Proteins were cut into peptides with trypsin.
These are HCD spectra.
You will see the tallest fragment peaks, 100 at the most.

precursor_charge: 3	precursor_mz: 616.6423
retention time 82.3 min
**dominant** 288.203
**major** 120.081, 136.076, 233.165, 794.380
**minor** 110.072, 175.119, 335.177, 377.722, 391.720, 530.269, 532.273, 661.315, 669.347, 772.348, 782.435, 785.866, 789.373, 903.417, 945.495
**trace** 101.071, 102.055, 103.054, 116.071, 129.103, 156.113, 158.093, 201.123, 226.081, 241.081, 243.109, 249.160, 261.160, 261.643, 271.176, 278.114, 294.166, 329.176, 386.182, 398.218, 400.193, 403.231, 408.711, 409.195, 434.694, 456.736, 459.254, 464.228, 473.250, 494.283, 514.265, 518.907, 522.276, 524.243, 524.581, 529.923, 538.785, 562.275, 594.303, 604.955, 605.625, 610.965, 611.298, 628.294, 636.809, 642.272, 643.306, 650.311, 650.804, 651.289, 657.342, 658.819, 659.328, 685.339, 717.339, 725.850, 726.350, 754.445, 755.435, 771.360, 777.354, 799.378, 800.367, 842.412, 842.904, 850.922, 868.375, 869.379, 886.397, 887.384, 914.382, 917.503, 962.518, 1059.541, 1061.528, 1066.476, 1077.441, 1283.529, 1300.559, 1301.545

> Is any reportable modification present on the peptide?
No.

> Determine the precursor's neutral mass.
Applying (m/z − 1.00728) × 3 yields 1846.905 Da.

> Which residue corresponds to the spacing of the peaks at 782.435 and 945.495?
The distance between the peaks is 163.060, which fits the residue mass of tyrosine (Y), 163.063.

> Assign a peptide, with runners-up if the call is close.
FLHRDIYNQEEDLR - 0.99

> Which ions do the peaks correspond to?
175.12 -> y1 +R | 288.20 -> y2 +L | 403.23 -> y3 +D | 532.27 -> y4 +E | 661.32 -> y5 +E | 789.37 -> y6 +Q | 903.42 -> y7 +N | 1066.48 -> y8 +Y | 725.85 -> y11++ +RDI | 794.38 -> y12++ +H | 529.92 -> y12+++ | 850.92 -> y13++ +L | 261.16 -> b2 +FL | 398.22 -> b3 +H | 669.35 -> b5 +RD | 335.18 -> b5++ | 782.44 -> b6 +I | 391.72 -> b6++ | 945.50 -> b7 +Y | 473.25 -> b7++ | 1059.54 -> b8 +N | 530.27 -> b8++ | 594.30 -> b9++ +Q | 658.82 -> b10++ +E | 158.09 -> y1-NH3 | 271.18 -> y2-NH3 | 514.27 -> y4-H2O | 643.31 -> y5-H2O | 771.36 -> y6-H2O | 772.35 -> y6-NH3 | 386.18 -> y6-H2O++ | 886.40 -> y7-NH3 | 717.34 -> y11-NH3++ | 785.87 -> y12-NH3++ | 842.41 -> y13-NH3++ | 650.31 -> b10-NH3++ | 233.17 -> a2 | 917.50 -> a7 | 610.97 -> prec-NH3+++ | 243.11 -> internal NQ | 278.11 -> internal YN | 294.17 -> internal HR | 409.20 -> internal HRD | 522.28 -> internal LHRD | 101.07 -> imm Q | 102.06 -> imm E | 110.07 -> imm H | 120.08 -> imm F | 136.08 -> imm Y | 611.30 -> prec-NH3+++ M+1 | 726.35 -> y11++ M+1